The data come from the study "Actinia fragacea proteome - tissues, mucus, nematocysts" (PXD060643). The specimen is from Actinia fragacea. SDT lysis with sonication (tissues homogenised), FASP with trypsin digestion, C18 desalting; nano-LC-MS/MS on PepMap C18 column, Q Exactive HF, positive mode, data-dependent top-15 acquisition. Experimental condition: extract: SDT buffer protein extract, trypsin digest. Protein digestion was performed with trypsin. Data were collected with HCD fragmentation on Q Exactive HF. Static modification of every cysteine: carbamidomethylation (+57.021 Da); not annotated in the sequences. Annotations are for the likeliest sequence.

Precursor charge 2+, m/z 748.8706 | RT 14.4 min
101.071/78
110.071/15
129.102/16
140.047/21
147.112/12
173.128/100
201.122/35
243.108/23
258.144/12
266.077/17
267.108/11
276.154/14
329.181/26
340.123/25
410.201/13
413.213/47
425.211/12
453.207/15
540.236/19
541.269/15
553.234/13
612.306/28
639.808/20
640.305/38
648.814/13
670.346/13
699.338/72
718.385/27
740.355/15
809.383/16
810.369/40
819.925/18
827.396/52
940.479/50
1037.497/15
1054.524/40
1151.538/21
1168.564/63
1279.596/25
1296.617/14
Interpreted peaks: 173.128 = a_2, 101.071 = imm Q, 699.338 = y_6, 1168.564 = y_10, 827.396 = y_7, 940.479 = y_8, 413.213 = y_3, 810.369 = y_7-NH3, 1054.524 = y_9, 640.305 = y_11-NH3 2+, 201.122 = b_2, 612.306 = y_5, 329.181 = b_3, 1279.596 = y_11-NH3, 243.108 = int QN, 1151.538 = y_10-NH3, 639.808 = y_11-H2O 2+, 540.236 = b_5-NH3, 129.102 = y_1-H2O, 809.383 = y_7-H2O, 1037.497 = y_9-NH3, 541.269 = y_4, 740.355 = prec-NH3 2+, 110.071 = imm H, 276.154 = y_2, 1296.617 = y_11, 648.814 = y_11 2+, 670.346 = b_6, 258.144 = y_2-H2O, 425.211 = b_4-H2O, 147.112 = y_1, 267.108 = int HE
Leading candidate: SLQNNLQSAQHEK (prob. 0.90)
Modified residues: none; Precursor mass error: -7.5 ppm; Bond coverage: 11 of 12; Protein: Very long-chain specific acyl-CoA dehydrogenase, mitochondrial (LOC116295518, A0A6P8HV19); Observed mass: 1495.727 Da; Residues the ladder does not order: S1-L2